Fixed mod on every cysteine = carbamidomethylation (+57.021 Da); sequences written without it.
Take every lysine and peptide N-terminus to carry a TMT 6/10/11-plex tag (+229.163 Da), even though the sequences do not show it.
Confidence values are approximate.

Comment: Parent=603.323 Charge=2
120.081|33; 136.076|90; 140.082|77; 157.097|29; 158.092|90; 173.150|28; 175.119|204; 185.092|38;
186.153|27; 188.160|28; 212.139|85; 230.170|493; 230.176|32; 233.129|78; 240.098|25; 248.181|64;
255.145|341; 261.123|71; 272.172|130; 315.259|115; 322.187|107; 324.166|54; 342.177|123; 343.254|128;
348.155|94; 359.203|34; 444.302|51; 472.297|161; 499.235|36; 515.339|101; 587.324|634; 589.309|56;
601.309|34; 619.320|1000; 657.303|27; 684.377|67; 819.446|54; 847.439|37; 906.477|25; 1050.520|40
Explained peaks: {"Y immonium": 136.076, "internal-SP-CO": 157.097, "y1-NH3": 158.092, "y1": 175.119, "internal-SP": 185.092, "tag ion": 230.170, "internal-PY-CO": 233.129, "y2-NH3": 255.145, "internal-PY": 261.123, "y2": 272.172, "a1": 315.259, "y3-NH3": 342.177, "b1": 343.254, "internal-PYS": 348.155, "y3": 359.203, "a2": 444.302, "b2": 472.297, "b3": 587.324, "y5-H2O": 601.309, "y5": 619.320, "b4": 684.377, "a5": 819.446, "b5": 847.439}
Hits:
#1 IEDPYSPR (very high)
Chemical formula: C51[13C]4H85N12[15N]O17
Calculated monoisotopic mass: 1204.6291 Da
Explained intensity: 83%
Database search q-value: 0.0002
Precursor neutral mass: 1204.631 Da

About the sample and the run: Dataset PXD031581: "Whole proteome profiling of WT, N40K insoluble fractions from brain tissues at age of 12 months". Source species: Mus musculus. Proteolysis was carried out with trypsin. Instrument: Q Exactive HF; fragmentation: HCD.